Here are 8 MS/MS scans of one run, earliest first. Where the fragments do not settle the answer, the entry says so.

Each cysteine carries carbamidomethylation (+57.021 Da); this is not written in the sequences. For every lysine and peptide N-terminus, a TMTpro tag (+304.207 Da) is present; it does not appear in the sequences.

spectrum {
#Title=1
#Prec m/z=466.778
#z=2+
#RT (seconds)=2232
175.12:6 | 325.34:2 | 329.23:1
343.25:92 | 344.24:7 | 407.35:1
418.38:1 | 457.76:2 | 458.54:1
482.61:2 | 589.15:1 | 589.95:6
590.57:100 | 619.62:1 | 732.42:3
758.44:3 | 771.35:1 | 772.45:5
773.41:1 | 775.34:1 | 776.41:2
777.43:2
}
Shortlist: no confident match

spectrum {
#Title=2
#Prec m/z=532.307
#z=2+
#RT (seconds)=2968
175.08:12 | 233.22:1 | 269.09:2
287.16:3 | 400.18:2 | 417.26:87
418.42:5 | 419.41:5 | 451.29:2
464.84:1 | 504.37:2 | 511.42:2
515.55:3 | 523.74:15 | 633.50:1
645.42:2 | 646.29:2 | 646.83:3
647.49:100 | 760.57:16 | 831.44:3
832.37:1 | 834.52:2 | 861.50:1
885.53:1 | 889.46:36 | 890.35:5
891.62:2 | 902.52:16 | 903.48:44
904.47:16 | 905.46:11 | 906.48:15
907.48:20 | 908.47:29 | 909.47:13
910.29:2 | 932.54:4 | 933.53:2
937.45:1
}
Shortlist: no confident match

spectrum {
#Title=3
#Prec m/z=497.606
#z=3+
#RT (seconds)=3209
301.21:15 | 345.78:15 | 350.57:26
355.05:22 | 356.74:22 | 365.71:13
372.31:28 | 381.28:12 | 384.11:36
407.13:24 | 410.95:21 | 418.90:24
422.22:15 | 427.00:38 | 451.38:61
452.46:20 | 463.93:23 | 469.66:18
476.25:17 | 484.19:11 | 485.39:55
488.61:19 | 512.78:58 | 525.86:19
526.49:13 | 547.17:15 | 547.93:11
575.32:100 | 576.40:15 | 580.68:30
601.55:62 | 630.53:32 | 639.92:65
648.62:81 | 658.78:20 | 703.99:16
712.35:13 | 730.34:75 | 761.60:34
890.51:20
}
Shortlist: no reliable match

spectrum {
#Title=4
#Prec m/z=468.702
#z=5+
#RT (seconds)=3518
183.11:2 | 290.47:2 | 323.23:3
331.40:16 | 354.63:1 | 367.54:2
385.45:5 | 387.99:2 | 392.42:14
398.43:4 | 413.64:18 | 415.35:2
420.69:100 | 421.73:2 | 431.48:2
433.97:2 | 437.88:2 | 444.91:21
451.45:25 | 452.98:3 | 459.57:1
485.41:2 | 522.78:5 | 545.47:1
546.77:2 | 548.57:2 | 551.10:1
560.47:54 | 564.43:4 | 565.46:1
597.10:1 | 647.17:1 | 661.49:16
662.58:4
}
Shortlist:
* AALTLTPSAVNKIK: 40%
Fragment annotation:
331.40	b_4(2+)
451.45	y_1
560.47	b_3
564.43	y_2
565.46	y_2 13C
661.49	b_4
662.58	b_4 13C

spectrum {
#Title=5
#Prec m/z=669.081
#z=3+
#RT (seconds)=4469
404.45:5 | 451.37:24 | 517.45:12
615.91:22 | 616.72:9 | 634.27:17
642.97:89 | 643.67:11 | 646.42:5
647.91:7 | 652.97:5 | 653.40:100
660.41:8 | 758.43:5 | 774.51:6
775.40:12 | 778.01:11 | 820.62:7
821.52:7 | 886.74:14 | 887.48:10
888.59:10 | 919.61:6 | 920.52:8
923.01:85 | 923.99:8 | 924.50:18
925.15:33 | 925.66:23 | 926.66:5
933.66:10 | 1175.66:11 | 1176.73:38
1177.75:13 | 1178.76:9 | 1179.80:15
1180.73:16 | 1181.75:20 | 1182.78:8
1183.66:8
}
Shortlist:
* NQIDLSFKK: 65%
Fragment annotation:
451.37	y_1
615.91	y_5(2+)
660.41	b_3
758.43	b_4-NH3
775.40	b_4
778.01	b_8(2+)

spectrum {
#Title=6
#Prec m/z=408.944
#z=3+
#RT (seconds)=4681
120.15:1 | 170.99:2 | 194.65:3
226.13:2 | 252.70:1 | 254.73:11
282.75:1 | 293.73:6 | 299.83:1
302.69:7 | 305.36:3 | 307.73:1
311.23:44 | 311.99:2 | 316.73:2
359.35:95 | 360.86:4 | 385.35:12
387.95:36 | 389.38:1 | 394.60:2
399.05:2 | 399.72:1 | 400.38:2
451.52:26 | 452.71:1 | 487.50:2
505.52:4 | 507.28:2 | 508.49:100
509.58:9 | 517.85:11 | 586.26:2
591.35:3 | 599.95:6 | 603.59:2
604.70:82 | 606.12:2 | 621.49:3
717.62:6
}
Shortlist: unidentified

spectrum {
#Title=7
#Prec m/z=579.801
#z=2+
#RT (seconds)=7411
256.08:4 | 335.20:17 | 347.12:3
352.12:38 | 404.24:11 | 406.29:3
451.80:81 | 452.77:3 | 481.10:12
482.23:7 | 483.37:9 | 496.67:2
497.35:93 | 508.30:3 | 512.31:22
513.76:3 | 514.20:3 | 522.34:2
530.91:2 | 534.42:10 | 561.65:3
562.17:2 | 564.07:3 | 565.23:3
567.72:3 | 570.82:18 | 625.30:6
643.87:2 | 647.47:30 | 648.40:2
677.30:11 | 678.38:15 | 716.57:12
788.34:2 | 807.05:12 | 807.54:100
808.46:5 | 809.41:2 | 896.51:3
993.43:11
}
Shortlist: unassigned

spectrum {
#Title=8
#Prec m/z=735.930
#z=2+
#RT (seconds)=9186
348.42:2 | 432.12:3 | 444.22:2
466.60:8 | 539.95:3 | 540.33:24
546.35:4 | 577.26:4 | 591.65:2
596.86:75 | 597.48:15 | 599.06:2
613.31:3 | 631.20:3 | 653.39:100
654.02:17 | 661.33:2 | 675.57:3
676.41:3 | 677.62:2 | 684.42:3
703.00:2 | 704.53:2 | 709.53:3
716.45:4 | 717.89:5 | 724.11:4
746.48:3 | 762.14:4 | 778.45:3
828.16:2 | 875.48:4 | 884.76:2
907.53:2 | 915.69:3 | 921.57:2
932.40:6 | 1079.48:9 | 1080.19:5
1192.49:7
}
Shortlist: unassigned

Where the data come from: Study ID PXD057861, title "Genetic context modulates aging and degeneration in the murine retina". Biological source: Mus musculus. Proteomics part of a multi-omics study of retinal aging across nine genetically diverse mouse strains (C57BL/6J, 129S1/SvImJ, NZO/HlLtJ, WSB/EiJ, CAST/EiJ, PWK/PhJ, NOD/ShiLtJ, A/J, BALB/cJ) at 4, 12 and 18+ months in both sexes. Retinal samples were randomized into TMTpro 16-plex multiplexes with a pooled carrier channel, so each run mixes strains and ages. Digest: trypsin. Run on Orbitrap Eclipse, fragmented with CID. MS2 resolution: low (0.5 m/z tolerance).